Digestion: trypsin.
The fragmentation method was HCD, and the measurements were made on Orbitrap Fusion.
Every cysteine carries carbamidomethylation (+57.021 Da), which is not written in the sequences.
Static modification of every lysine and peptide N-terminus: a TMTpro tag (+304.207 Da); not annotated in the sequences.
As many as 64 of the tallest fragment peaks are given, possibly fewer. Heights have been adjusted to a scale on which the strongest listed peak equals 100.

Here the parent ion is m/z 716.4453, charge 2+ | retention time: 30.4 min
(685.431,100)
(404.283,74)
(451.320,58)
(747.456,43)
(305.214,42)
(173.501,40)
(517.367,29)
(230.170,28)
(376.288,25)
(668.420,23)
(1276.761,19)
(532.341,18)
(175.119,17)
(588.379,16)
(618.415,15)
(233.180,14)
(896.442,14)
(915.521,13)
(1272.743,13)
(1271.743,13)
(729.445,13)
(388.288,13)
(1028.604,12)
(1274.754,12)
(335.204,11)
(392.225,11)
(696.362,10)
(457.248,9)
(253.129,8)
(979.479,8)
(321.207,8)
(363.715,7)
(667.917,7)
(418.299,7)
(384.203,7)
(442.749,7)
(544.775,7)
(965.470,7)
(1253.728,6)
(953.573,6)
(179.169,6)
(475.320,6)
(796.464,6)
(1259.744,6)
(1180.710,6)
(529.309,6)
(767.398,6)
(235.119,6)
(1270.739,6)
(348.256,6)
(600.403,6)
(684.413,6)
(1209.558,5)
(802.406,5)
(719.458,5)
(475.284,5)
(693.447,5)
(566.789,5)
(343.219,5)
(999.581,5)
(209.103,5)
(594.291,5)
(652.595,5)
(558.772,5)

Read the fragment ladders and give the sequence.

The 2+ precursor at m/z 716.4453 corresponds to a neutral mass of 1430.876 Da.

Start at 19.018 (water plus a proton) and follow the y series from the C-terminus:
y1 451.320: +432.302 = K(+304.21)
y2 588.379: +137.059 = H
y3 685.431: +97.052 = P
y5 915.521: +230.090 = a gap that may be E + T, or M + V (this step gives no order)
y6 1028.604: +113.083 = L/I
MH+ exceeds the last y ion by 403.28, corresponding to V with the terminal +304.21

Stepping through the b ions from the N-terminus, beginning from a proton (1.007):
b1 404.283: +403.276 = V with the terminal +304.21
b2 517.367: +113.084 = L/I
b3 618.415: +101.048 = T
b4 747.456: +129.041 = E
The gap from the last b ion to the whole peptide (MH+, less water) is 666.42, which corresponds to an unassigned stretch

VITEPHK matches; calculated mass 1430.874 Da. Telling L from I takes more than these masses.

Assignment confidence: 0.99
Fragment annotation: 451.320 (y1+ +K) | 588.379 (y2+ +H) | 685.431 (y3+ +P) | 915.521 (y5+ +TE) | 1028.604 (y6+ +I) | 404.283 (b1+ +V) | 517.367 (b2+ +I) | 618.415 (b3+ +T) | 747.456 (b4+ +E) | 796.464 (y4-H2O+) | 600.403 (b3-H2O+) | 729.445 (b4-H2O+) | 376.288 (a1+) | 719.458 (a4+) | 235.119 (internal-PH) | 305.214 (intact tag)